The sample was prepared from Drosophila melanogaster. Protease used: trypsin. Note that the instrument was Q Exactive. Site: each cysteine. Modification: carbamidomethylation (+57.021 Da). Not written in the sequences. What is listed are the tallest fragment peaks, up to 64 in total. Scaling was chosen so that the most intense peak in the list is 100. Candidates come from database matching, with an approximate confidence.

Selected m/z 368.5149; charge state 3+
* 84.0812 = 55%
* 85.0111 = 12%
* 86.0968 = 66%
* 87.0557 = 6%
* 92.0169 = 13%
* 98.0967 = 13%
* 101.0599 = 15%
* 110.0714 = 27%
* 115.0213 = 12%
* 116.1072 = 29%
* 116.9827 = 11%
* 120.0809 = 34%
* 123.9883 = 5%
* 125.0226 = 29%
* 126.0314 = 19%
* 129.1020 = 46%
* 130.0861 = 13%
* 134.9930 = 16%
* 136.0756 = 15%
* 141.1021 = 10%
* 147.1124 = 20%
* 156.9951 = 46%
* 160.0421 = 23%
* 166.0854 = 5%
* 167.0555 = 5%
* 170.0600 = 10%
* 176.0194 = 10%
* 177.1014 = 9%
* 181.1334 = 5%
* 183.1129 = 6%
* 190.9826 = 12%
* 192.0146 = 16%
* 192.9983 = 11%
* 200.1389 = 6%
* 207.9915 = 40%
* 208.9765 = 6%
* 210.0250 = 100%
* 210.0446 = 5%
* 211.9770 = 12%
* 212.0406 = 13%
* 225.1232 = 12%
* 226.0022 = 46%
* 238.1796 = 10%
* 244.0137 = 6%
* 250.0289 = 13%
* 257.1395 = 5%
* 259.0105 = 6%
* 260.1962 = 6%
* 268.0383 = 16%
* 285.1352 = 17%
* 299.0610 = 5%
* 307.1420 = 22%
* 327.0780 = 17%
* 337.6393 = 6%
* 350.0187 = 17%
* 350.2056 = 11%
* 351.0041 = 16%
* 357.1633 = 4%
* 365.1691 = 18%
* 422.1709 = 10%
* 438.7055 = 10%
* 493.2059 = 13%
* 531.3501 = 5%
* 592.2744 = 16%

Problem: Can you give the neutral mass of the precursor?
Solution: 1102.523 Da, obtained as 3 × (m/z − 1.00728).

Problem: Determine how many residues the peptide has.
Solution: It has 9 residues.

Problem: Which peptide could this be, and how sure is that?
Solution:
  NLFHVADCK, probability 99%

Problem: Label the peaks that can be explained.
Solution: 84.0812 (K-NH3 immonium); 86.0968 (L/I immonium); 87.0557 (a1); 110.0714 (H immonium); 120.0809 (F immonium); 129.1020 (y1-H2O); 130.0861 (y1-NH3); 147.1124 (y1); 200.1389 (a2); 307.1420 (y2); 365.1691 (y6(2+)); 422.1709 (y3); 438.7055 (y7(2+)); 493.2059 (y4); 592.2744 (y5)

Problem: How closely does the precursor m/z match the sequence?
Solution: Calculated m/z: 368.5149; error: -0.1 ppm.